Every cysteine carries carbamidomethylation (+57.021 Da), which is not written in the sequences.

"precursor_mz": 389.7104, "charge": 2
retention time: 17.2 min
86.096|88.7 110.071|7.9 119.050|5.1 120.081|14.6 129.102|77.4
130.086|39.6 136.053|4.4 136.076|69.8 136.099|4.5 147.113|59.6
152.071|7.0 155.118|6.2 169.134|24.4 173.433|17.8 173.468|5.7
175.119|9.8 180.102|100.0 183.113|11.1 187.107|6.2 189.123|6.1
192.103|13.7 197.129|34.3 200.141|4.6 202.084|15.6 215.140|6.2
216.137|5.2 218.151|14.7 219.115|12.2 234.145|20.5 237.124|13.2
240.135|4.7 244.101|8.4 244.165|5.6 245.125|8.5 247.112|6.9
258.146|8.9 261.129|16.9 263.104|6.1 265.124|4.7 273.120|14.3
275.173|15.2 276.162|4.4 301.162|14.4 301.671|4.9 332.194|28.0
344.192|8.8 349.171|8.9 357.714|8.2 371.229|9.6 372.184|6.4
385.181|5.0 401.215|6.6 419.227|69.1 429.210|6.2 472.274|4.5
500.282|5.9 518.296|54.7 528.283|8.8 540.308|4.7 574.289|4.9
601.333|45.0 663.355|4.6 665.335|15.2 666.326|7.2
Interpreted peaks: 147.113 y1, 218.151 y2, 275.173 y3, 332.194 y4, 419.227 y5, 518.296 y6, 665.335 y7, 261.129 b2, 129.102 y1-H2O, 130.086 y1-NH3, 200.141 y2-H2O, 258.146 y3-NH3, 401.215 y5-H2O, 500.282 y6-H2O, 601.333 y7-CH4SO, 197.129 b2-CH4SO, 357.714 prec-CH4SO(2+), 202.084 internal-SGG, 273.120 internal-SGGA, 86.096 L/I immonium
Assignment: LM[Oxidation]VSGGAK [firm, 99%]
Mods: oxidation on M2; Mass error: +1.0 ppm; Explained intensity: 54%; Bond coverage: 7 of 7; From protein: AMP-binding enzyme (HMPREF0397_1293, D5RDK8); Species: Fusobacterium nucleatum; Neutral mass: 777.406 Da

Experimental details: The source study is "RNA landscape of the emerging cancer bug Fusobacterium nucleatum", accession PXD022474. The sample was prepared from Fusobacterium nucleatum subsp. nucleatum ATCC 23726. Sample conditions: strain: ATCC 23726. The protease used was trypsin. How were the spectra acquired? On Orbitrap Fusion, using HCD.